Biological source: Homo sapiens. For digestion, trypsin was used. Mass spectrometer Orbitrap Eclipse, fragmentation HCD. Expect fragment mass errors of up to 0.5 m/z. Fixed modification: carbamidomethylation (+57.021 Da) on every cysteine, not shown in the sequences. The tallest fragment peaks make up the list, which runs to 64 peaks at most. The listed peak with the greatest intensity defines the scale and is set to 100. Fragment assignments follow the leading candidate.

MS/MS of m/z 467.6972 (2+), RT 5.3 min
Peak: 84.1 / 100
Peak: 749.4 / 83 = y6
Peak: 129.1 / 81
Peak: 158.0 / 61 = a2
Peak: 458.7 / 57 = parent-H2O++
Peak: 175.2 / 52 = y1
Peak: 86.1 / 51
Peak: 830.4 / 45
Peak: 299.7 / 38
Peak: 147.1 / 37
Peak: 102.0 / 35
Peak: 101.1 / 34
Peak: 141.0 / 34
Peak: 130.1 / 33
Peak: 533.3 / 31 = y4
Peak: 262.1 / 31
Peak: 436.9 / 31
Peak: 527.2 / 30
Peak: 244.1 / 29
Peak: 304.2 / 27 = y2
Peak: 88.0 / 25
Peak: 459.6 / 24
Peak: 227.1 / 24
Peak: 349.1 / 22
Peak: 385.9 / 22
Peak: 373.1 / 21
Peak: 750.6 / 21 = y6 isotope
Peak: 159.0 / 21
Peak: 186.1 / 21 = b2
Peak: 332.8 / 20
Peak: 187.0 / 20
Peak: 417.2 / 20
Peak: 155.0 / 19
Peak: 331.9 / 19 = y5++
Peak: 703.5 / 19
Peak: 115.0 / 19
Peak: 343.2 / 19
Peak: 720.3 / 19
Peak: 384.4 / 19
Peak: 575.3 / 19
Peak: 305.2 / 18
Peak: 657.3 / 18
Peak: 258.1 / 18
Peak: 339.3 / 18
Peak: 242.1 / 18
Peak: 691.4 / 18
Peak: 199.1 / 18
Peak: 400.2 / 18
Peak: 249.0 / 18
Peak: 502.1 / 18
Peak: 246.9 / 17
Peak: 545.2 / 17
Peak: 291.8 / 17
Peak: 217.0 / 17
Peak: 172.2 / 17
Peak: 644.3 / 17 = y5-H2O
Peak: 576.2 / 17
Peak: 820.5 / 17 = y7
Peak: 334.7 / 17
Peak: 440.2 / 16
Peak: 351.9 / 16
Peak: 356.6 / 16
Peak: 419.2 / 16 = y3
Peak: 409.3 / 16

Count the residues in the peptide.
The peptide has 8 residues.

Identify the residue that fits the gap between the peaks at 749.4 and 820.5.
The step is 71.1; alanine (A) has residue mass 71.0 and matches it.

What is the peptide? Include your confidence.
NASENDER, 0.99

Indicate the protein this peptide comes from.
Activity-dependent neuroprotector homeobox protein (ADNP, Q9H2P0), residues 1049 to 1056.

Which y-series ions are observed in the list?
y1, y2, y3, y4, y5, y6 and y7.

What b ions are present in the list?
b2.

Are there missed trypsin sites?
No site was missed.